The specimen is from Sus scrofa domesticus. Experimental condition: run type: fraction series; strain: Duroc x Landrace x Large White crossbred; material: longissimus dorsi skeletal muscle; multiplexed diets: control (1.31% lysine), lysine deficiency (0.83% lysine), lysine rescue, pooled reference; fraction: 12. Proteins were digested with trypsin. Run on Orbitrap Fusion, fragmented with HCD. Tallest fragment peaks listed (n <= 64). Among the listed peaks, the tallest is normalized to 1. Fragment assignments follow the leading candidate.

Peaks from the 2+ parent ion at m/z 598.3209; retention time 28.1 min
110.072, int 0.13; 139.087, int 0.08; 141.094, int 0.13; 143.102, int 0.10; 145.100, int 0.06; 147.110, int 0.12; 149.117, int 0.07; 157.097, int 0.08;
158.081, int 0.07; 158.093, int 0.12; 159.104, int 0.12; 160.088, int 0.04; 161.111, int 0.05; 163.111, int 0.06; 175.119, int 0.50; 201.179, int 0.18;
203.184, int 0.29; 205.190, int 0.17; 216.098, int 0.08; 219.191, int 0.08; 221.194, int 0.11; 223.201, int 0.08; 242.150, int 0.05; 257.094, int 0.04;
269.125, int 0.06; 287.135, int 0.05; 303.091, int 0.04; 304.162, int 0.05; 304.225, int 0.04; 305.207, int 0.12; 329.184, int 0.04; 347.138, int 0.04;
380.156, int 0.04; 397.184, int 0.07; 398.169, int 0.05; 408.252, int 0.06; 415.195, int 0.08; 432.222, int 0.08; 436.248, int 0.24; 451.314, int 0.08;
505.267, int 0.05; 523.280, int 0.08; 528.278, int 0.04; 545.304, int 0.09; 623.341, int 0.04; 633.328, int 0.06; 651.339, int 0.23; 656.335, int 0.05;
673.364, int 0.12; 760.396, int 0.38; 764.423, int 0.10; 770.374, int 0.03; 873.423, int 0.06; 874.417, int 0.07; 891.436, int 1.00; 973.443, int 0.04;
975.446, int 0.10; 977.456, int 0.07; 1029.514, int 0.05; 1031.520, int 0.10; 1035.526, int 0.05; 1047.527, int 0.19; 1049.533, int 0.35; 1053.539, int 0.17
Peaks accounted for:
| m/z | ion |
|---|---|
| 175.119 | y1 +R |
| 304.162 | y2 +E |
| 432.222 | y3 +Q |
| 545.304 | y4 +L |
| 673.364 | y5 +Q |
| 760.396 | y6 +S |
| 436.248 | b1 +(+304.21)-M |
| 523.280 | b2 +S |
| 651.339 | b3 +Q |
| 764.423 | b4 +L |
| 158.093 | y1-NH3 |
| 287.135 | y2-NH3 |
| 415.195 | y3-NH3 |
| 528.278 | y4-NH3 |
| 656.335 | y5-NH3 |
| 505.267 | b2-H2O |
| 633.328 | b3-H2O |
| 408.252 | a1 |
| 623.341 | a3 |
| 329.184 | internal SQL |
Suggested sequence: (+304.21)-MSQLQER
Assignment confidence: very high, 99%
Modifications: an iTRAQ 8-plex tag on the N-terminus; Chemical formula: C42[13C]7H86N15[15N]O16S; Mass error: -5.1 ppm; Backbone bonds with an ion: 6 of 6; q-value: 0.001; Neutral mass: 1194.627 Da; Residues the ladder does not order: none